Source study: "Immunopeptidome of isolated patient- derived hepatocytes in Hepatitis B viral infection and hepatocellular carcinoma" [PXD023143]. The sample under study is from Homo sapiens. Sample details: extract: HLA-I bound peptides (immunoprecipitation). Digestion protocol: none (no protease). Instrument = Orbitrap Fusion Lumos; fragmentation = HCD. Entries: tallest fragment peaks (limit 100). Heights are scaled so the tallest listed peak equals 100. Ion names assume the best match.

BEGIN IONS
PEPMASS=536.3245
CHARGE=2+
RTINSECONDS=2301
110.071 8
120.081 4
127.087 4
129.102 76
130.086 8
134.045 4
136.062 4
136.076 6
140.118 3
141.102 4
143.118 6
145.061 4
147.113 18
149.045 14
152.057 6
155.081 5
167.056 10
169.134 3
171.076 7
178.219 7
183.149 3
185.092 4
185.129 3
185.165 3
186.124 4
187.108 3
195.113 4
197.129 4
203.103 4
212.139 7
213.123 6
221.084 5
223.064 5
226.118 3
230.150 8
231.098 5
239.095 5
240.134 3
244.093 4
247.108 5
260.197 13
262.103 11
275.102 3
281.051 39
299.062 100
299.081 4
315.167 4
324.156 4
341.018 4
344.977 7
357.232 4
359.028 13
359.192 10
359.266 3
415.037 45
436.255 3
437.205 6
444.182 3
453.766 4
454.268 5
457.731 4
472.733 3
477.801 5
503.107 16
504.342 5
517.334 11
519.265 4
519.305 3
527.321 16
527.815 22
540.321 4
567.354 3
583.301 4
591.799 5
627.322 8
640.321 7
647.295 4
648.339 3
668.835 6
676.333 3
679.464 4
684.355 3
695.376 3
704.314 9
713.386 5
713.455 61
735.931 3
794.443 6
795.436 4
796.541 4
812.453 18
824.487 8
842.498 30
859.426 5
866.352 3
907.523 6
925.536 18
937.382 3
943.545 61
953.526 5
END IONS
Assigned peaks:
y1 +K	147.11
y2 +L	260.20
y3 +V	359.27
y5 +GT	517.33
y7 +PV	713.46
y7++	357.23
y8 +E	842.50
y9 +T	943.55
b2 +KT	230.15
b3 +E	359.19
b7	713.39
b8 +V	812.45
b9 +L	925.54
y1-H2O	129.10
y1-NH3	130.09
y8-H2O	824.49
b2-H2O	212.14
b2-NH3	213.12
b7-H2O	695.38
b8-H2O	794.44
b9-H2O	907.52
b9-H2O++	454.27
parent-H2O++	527.32
parent-NH3++	527.82
PVGTVL internal	567.35
Call: KTEPVGTVLK
Assignment confidence: confident, 99%
Modifications: none
Explained intensity: 44%
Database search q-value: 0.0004
Protein's organism: Homo sapiens
Precursor neutral mass: 1070.634 Da